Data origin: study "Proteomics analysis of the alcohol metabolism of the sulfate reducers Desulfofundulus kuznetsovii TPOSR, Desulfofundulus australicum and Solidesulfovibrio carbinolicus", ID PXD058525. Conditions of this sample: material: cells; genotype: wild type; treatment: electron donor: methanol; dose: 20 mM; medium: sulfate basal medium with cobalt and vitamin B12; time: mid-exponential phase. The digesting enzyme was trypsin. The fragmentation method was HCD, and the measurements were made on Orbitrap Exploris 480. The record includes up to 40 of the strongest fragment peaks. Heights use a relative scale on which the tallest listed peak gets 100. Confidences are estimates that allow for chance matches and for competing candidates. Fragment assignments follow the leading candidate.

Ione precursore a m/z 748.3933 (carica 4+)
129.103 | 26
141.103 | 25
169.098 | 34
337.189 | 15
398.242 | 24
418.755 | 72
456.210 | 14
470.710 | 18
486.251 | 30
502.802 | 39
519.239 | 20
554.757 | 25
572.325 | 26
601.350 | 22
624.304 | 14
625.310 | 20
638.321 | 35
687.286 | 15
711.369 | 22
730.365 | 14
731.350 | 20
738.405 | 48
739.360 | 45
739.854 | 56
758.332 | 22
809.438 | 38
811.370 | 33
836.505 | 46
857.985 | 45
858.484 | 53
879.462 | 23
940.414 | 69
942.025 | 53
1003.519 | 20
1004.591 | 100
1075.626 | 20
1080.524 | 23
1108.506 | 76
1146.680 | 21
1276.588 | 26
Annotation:
398.242 y4
836.505 y9
418.755 y9^2
1004.591 y11 +PA
502.802 y11^2
1075.626 y12 +A
1146.680 y13 +A
738.405 y16^2 +TDI
857.985 y19^2 +PAA
572.325 y19^3
942.025 y21^2 +PA
625.310 b6
811.370 b8 +AD
940.414 b9 +E
470.710 b9^2
519.239 b10^2 +P
1108.506 b11 +A
554.757 b11^2
1276.588 b13 +PA
129.103 y1-18
141.103 PA-28 internal
169.098 PA internal
337.189 PAPA internal
456.210 PAATD internal
858.484 y19^2 M+1
Assignment: GRQPGEADEPAPAPAATDIAAPAPAAAKPGPK
Confidence in the match: 0.90
Monoisotopic mass: 2989.5257 Da
Precursor error: +6.1 ppm
Intensity explained: 70%
Observed mass: 2989.544 Da